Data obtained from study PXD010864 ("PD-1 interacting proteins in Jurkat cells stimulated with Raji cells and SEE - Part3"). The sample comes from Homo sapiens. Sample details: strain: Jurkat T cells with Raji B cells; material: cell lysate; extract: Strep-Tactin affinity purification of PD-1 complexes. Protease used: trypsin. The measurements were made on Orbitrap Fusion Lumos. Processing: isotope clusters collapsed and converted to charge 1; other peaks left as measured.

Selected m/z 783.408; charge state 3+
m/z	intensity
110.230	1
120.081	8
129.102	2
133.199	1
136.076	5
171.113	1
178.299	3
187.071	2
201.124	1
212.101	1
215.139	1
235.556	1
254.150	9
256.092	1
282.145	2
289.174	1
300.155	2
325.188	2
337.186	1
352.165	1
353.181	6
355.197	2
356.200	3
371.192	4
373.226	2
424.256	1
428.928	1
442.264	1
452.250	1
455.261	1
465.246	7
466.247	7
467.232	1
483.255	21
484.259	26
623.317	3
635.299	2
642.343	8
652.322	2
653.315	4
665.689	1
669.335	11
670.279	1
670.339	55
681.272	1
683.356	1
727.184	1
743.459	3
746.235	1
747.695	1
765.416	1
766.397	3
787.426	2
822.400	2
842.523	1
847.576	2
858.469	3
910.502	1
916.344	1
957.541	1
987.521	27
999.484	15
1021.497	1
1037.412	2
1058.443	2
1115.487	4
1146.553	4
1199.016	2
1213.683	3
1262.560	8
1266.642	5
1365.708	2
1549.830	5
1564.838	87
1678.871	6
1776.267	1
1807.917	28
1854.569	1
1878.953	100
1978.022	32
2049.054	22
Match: EGLAVAEEALVDH(cam)VAELTATPR
ID confidence: 60%
Other possibilities: EGLAVAEEALVD(cam)HVAELTATPR (confidence 15%)
Peaks accounted for for the first candidate:
m/z 171.113: internal-GL
m/z 187.071: b2
m/z 215.139: internal-LT
m/z 282.145: b3-H2O
m/z 300.155: b3
m/z 353.181: b4-H2O
m/z 371.192: b4
m/z 452.250: b5-H2O
m/z 642.343: a7
m/z 670.339: b7
m/z 683.356: y12 2+
m/z 787.426: y7
m/z 858.469: y8
m/z 957.541: y9
m/z 1266.642: y11
m/z 1365.708: y12
m/z 1549.830: y14
m/z 1678.871: y15
m/z 1807.917: y16
m/z 1878.953: y17
m/z 1978.022: y18
m/z 2049.054: y19